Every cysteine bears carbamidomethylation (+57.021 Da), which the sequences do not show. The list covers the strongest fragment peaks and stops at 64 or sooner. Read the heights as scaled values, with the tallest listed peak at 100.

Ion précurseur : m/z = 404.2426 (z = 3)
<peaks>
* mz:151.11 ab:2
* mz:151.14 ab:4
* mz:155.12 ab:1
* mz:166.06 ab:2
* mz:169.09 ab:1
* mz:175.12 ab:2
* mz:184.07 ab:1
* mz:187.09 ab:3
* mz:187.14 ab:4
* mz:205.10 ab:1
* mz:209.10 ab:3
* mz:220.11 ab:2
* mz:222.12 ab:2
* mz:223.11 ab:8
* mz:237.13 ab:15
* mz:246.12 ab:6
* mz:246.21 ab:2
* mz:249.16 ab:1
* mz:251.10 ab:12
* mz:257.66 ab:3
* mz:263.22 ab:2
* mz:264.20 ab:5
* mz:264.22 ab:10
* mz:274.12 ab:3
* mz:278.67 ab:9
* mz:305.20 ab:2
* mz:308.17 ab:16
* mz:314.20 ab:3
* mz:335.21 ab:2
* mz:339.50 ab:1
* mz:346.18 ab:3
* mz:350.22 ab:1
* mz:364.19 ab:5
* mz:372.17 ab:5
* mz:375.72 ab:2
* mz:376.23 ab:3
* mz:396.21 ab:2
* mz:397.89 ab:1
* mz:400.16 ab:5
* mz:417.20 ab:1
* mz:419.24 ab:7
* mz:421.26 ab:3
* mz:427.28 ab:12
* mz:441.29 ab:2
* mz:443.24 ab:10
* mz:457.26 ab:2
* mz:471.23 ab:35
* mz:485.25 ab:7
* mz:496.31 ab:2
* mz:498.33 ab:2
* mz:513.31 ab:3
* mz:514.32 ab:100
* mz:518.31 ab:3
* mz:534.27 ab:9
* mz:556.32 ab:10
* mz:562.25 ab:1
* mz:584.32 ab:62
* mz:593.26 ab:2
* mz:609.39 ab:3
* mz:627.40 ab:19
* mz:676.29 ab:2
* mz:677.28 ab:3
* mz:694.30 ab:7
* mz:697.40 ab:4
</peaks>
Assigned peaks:
151.14  y1
264.22  y2
427.28  y3
514.32  y4
257.66  y4(2+)
627.40  y5
314.20  y5(2+)
556.32  y9(2+)
237.13  b2
308.17  b3
471.23  b4
584.32  b5
697.40  b6
246.21  y2-H2O
496.31  y4-H2O
609.39  y5-H2O
305.20  y5-H2O(2+)
443.24  a4
209.10  int HA
223.11  int SY-CO
251.10  int SY
346.18  int ISY-H2O
364.19  int ISY
372.17  int HAY
485.25  int HAYI
Peptide: VHAYIISYLK[+4.0251] (very high, 99%)
Modifications: a SILAC label on K10
Chemical formula: C59H87[2H]4N13O14
Monoisotopic mass: 1209.7060 Da
Error: +0.0 ppm
Share of listed intensity explained: 76%
Bond coverage: 9 of 9
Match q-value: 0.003
Observed mass: 1209.706 Da
Residues whose order the peaks leave open: none

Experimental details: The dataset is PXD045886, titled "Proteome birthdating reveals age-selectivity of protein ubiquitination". The sample was taken from Homo sapiens. Experimental condition: treatment: vehicle (DMSO). Cleaved with trypsin. Precursors were fragmented using HCD; instrument: Orbitrap Fusion Lumos.